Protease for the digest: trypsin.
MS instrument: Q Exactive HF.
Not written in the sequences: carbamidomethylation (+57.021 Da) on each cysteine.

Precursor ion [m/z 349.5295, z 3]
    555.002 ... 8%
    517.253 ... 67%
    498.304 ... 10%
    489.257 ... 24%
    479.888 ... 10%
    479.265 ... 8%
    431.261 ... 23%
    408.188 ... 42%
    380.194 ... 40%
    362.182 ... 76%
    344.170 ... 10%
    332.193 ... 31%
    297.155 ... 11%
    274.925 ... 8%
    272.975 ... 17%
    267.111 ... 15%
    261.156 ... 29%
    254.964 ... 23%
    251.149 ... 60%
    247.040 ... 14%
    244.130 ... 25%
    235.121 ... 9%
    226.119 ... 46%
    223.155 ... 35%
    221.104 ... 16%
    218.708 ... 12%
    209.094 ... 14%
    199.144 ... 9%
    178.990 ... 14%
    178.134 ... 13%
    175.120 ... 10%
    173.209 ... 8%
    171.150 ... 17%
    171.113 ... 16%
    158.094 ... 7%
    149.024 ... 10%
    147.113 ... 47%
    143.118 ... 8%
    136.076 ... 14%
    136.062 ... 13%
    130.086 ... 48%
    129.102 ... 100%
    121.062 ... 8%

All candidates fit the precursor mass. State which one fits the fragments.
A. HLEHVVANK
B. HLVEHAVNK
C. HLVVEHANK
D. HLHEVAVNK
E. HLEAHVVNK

HLEHVVANK, labeled A. Matched b and y ions by option: 7 for A, 5 for B, 4 for C, 5 for D and 5 for E.

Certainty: high
Peak assignments:
mz,ion
129.102,y1-H2O
130.086,y1-NH3
143.118,internal VA-CO
147.113,y1
171.113,internal VA
171.150,internal VV-CO
199.144,internal VV
223.155,a2
244.130,y2-NH3
251.149,b2
261.156,y2
267.111,internal EH
332.193,y3
362.182,b3-H2O
380.194,b3
431.261,y4
479.265,internal LEHV
489.257,a4
517.253,b4